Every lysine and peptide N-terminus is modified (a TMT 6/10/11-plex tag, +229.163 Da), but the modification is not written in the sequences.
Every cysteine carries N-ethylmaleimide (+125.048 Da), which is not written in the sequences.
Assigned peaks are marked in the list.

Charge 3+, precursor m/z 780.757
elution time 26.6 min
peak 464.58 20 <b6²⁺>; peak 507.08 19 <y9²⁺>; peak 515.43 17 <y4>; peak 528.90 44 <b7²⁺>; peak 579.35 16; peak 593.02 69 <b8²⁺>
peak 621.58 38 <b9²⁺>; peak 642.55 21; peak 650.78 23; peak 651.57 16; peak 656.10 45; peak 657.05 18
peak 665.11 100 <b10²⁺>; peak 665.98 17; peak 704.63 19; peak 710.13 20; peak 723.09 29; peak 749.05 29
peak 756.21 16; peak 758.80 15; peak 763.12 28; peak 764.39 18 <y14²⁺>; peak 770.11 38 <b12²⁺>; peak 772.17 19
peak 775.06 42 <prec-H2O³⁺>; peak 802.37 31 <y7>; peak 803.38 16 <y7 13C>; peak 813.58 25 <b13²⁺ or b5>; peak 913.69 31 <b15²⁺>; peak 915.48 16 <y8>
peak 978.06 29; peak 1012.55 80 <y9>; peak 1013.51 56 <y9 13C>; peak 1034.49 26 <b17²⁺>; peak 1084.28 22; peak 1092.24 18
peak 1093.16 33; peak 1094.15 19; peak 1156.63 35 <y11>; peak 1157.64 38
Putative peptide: ARVEQNEQGSPLSAEQLVR
Probability correct: 99%
Alternatives: none found
Modifications: only the fixed ones; Chemical formula: C95[13C]4H167N30[15N]O34; Monoisotopic mass: 2339.2396 Da; Matched intensity: 59%; Cleavages seen: 10 of 18; Source protein: Uracil-DNA glycosylase (Ung, P97931); Residues: 48-66; Measured neutral mass: 2339.249 Da; Residues the ladder does not order: A1-Q5, S13-E15, Q16-L17, V18-R19

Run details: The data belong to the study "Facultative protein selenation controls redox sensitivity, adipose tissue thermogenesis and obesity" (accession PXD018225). Sample from Mus musculus. Digestion of the proteins employed trypsin. Mass spectrometer: LTQ Orbitrap Velos. Fragmentation method: CID. MS2 resolution: low (0.5 m/z tolerance).